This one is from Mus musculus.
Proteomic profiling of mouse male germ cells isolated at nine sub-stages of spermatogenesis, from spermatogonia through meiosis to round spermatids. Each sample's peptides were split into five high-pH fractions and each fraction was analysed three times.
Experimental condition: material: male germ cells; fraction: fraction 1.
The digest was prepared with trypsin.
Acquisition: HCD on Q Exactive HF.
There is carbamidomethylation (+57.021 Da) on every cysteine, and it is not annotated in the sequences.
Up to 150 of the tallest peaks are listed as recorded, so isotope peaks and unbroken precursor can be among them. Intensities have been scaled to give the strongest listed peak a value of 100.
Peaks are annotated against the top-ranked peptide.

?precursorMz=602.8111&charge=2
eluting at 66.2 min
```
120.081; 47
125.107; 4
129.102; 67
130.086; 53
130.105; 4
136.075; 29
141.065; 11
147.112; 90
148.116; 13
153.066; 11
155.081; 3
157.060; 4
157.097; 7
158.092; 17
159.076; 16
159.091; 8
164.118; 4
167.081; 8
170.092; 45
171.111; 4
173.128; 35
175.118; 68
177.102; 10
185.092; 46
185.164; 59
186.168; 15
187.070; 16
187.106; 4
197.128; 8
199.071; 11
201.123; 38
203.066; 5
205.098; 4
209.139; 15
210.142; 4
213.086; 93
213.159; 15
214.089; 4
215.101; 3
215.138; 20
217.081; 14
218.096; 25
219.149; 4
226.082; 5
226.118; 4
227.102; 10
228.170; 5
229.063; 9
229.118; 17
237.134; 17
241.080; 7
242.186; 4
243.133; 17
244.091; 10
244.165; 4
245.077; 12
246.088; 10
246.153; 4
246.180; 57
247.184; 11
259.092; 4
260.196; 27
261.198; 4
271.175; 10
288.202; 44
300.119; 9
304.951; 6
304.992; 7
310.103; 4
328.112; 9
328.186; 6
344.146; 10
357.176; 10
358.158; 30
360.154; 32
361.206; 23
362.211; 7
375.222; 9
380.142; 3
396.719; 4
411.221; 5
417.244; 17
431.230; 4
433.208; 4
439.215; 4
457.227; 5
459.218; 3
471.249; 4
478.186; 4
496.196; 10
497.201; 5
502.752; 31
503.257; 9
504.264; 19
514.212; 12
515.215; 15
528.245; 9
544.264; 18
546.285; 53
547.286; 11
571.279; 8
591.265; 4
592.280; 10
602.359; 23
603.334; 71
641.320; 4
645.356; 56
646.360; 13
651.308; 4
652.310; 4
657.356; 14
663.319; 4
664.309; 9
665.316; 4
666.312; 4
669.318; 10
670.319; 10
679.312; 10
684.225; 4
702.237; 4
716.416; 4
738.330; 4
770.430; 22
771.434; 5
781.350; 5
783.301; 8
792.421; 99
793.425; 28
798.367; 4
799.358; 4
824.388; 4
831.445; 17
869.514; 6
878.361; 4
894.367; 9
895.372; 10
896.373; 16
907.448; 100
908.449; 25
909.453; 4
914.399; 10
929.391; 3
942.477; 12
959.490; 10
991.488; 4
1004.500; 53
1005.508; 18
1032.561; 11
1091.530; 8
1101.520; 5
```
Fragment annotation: 175.12 is y1 +R, 288.20 is y2 +L, 417.24 is y3 +E, 546.29 is y4 +E, 645.36 is y5 +V, 792.42 is y6 +F, 396.72 is y6 2+, 907.45 is y7 +D, 1004.50 is y8 +P, 502.75 is y8 2+, 1091.53 is y9 +S, 201.12 is b2 +LS, 158.09 is y1-NH3, 271.18 is y2-NH3, 641.32 is b6-H2O, 173.13 is a2, 300.12 is internal SPD, 358.16 is internal VEE, 360.15 is internal PDF, 459.22 is internal PDFV, 120.08 is imm F, 503.26 is y8 2+ isotope, 547.29 is y4 isotope, 646.36 is y5 isotope, 793.43 is y6 isotope, 908.45 is y7 isotope, 909.45 is y7 2nd isotope, 1005.51 is y8 isotope
Potential peptides:
#1 LSPDFVEELR [confident, 99%]
Modifications: none | Elemental formula: C54H85N13O18 | Error: -4.9 ppm | Share of listed intensity explained: 35% | Bond coverage: 9 of 9 | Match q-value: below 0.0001 | Stretches of unproven order: none
Likely interfering peptide: NMQDLVEDLK/2 at m/z 602.79, with 147.11 is y1, 246.09 is b2, 260.20 is y2, 375.22 is y3, 504.26 is y4, 603.33 is y5, 716.42 is y6, 831.45 is y7